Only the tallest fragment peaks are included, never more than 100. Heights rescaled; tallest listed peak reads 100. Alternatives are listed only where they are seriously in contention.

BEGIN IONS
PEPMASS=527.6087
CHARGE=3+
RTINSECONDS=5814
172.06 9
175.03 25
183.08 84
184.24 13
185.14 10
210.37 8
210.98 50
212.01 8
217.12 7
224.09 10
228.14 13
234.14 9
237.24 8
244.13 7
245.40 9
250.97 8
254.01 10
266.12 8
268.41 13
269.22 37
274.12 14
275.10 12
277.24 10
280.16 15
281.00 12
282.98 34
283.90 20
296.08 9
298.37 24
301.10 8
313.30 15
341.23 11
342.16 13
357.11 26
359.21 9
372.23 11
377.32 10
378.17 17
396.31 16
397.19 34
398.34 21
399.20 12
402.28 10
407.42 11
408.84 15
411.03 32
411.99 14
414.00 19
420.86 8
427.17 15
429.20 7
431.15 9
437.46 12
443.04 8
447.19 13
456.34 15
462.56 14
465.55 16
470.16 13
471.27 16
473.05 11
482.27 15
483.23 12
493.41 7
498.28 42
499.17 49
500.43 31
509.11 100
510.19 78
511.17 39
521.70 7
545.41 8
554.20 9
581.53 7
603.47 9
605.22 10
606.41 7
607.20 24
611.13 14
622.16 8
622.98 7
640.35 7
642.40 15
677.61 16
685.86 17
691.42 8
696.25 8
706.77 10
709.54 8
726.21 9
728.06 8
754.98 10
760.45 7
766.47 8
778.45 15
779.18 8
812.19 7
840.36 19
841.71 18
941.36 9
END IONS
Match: PLSAGDVTNDLSHVR - 99%
Chemical formula: C66H109N21O24
Error: +5.6 ppm
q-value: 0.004
Peptide ends: one end was not made by the enzyme
Residues whose order the peaks leave open: P1-L2, A4-V7
Peak annotations:
175.03 → y1
183.08 → a2
210.98 → b2
274.12 → y2
411.03 → y3
420.86 → y7²⁺
471.27 → y8²⁺
498.28 → y4
521.70 → prec-H2O³⁺
611.13 → y5
640.35 → b7
642.40 → y12²⁺
685.86 → y13²⁺
726.21 → y6
840.36 → y7
941.36 → y8

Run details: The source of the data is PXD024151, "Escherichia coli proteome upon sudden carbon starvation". The sample derives from Escherichia coli. The study compares the proteome of Escherichia coli in exponential growth in LB with cells that were suddenly shifted to carbon-free M9 salts for 4 hours. Each condition has two biological replicates, analysed label-free. Proteolysis was carried out with trypsin. Mass spectrometer LTQ Orbitrap Elite, fragmentation CID. Fragments were measured at unit resolution, so match them within 0.5 m/z.